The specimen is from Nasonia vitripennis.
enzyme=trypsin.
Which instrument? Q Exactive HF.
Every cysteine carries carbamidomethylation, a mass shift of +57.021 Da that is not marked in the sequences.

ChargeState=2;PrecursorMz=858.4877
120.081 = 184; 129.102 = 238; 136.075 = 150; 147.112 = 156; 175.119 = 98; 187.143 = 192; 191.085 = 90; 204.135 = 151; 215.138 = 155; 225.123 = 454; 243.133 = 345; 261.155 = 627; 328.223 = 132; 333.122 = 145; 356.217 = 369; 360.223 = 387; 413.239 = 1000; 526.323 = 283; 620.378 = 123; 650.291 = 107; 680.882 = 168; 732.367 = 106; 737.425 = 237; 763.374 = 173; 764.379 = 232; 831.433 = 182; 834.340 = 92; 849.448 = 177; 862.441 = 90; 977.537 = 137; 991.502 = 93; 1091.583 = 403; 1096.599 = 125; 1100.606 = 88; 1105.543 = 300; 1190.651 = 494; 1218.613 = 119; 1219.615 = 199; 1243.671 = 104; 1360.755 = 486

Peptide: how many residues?
16 residues.

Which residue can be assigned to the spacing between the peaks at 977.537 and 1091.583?
A difference of 114.046 is observed; it matches asparagine (N), residue mass 114.043.

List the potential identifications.
(ac)-SIIGIVNKNDFIVGGK
Confidence: almost certain

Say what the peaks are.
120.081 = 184 [Imm-F]; 129.102 = 238 [y1-H2O]; 136.075 = 150 [unassigned]; 147.112 = 156 [y1]; 175.119 = 98 [unassigned]; 187.143 = 192 [unassigned]; 191.085 = 90 [unassigned]; 204.135 = 151 [y2]; 215.138 = 155 [a2]; 225.123 = 454 [b2-H2O]; 243.133 = 345 [b2]; 261.155 = 627 [y3]; 328.223 = 132 [a3]; 333.122 = 145 [unassigned]; 356.217 = 369 [b3]; 360.223 = 387 [y4]; 413.239 = 1000 [b4]; 526.323 = 283 [b5]; 620.378 = 123 [y6]; 650.291 = 107 [unassigned]; 680.882 = 168 [y13++]; 732.367 = 106 [unassigned]; 737.425 = 237 [y14++]; 763.374 = 173 [unassigned]; 764.379 = 232 [unassigned]; 831.433 = 182 [y8-H2O]; 834.340 = 92 [unassigned]; 849.448 = 177 [y8]; 862.441 = 90 [unassigned]; 977.537 = 137 [y9]; 991.502 = 93 [unassigned]; 1091.583 = 403 [y10]; 1096.599 = 125 [b10]; 1100.606 = 88 [unassigned]; 1105.543 = 300 [unassigned]; 1190.651 = 494 [y11]; 1218.613 = 119 [unassigned]; 1219.615 = 199 [unassigned]; 1243.671 = 104 [b11]; 1360.755 = 486 [y13]

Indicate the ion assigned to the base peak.
m/z 413.239 is assigned as b4, that is, the first 4 residues (SIIG), charge 1+.